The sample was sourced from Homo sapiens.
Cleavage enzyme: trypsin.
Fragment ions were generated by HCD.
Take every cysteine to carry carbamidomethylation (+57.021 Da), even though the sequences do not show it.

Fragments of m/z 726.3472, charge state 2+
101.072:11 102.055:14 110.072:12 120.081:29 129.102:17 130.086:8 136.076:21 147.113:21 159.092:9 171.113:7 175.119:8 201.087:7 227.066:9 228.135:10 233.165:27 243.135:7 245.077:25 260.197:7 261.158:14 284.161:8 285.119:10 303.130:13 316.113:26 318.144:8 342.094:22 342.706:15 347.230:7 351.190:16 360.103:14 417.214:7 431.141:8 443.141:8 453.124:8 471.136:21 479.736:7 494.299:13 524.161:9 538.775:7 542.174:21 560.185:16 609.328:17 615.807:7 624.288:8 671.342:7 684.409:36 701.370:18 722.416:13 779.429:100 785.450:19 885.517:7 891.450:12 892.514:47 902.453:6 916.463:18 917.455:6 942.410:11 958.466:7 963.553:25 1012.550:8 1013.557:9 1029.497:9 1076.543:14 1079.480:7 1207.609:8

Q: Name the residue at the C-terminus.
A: Residue: lysine (K).

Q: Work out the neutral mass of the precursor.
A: In daltons, 1450.680, from (m/z − 1.00728) × 2.

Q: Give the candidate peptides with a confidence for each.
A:
1) EDDEAIGIDFSLK (99%)

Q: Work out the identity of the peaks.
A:
a1 102.055
imm(F) 120.081
y1-H2O 129.102
y1-NH3 130.086
y1 147.113
int IG 171.113
int EA 201.087
b2-H2O 227.066
b2 245.077
y2 260.197
int DEA 316.113
b3-H2O 342.094
y3 347.230
b3 360.103
int DDEA 431.141
b4-H2O 471.136
y4 494.299
b5-H2O 542.174
b5 560.185
y5 609.328
y6 722.416
y7 779.429
y8 892.514
y9 963.553

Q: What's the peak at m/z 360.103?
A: The signal at m/z 360.103 corresponds to b3, namely the first 3 residues (EDD), charge 1+.

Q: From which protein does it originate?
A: Zinc finger protein 462 (ZNF462, Q96JM2), residues 2470 to 2482.

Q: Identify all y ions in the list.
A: y1, y2, y3, y4, y5, y6, y7, y8 and y9.